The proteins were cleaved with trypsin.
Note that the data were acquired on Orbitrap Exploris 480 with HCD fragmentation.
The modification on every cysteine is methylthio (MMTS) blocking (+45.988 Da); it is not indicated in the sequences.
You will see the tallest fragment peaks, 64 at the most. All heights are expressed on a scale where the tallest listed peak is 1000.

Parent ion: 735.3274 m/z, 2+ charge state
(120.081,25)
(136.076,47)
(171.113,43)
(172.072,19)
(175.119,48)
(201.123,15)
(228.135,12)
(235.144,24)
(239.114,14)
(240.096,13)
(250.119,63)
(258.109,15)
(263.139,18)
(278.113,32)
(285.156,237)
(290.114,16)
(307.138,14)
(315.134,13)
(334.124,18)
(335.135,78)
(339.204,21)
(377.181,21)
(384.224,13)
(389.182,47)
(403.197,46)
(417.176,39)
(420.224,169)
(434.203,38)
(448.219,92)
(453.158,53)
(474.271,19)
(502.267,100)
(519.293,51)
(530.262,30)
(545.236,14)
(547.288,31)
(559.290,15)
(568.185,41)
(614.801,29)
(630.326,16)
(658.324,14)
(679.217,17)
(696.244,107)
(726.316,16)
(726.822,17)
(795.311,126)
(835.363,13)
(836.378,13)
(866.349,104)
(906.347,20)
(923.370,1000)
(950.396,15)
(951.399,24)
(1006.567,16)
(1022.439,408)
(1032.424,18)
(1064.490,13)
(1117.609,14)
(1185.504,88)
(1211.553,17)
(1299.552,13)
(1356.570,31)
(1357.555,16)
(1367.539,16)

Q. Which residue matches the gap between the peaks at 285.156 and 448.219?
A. Between the peaks lies a gap of 163.063, matching tyrosine (Y), for which the residue mass is 163.063.

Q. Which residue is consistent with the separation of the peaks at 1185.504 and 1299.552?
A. Subtraction gives 114.048, which matches the residue mass of asparagine (N) (114.043).

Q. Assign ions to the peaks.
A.
m/z 175.119: y1+ +R
m/z 453.158: y3+ +CE
m/z 568.185: y4+ +D
m/z 696.244: y5+ +Q
m/z 795.311: y6+ +V
m/z 866.349: y7+ +A
m/z 923.370: y8+ +G
m/z 1022.439: y9+ +V
m/z 1185.504: y10+ +Y
m/z 1299.552: y11+ +N
m/z 1356.570: y12+ +G
m/z 171.113: b2+ +LG
m/z 285.156: b3+ +N
m/z 448.219: b4+ +Y
m/z 547.288: b5+ +V
m/z 679.217: y5-NH3+
m/z 906.347: y8-NH3+
m/z 530.262: b5-NH3+
m/z 658.324: b7-NH3+
m/z 420.224: a4+
m/z 519.293: a5+
m/z 726.822: p-NH3++
m/z 172.072: internal-GN
m/z 228.135: internal-VQ
m/z 235.144: internal-YV-CO
m/z 250.119: internal-NY-CO
m/z 263.139: internal-YV
m/z 278.113: internal-NY
m/z 335.135: internal-GNY
m/z 377.181: internal-NYV
m/z 434.203: internal-GNYV
m/z 136.076: immonium Y

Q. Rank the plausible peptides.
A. LGNYVGAVQDCER (99%)

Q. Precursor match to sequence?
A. The computed m/z is 735.3292; the error is therefore -2.5 ppm.

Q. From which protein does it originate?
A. Small glutamine-rich tetratricopeptide repeat-containing protein alpha (Sgta, O70593), residues 138 to 150.

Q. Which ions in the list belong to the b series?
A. b2, b3, b4 and b5.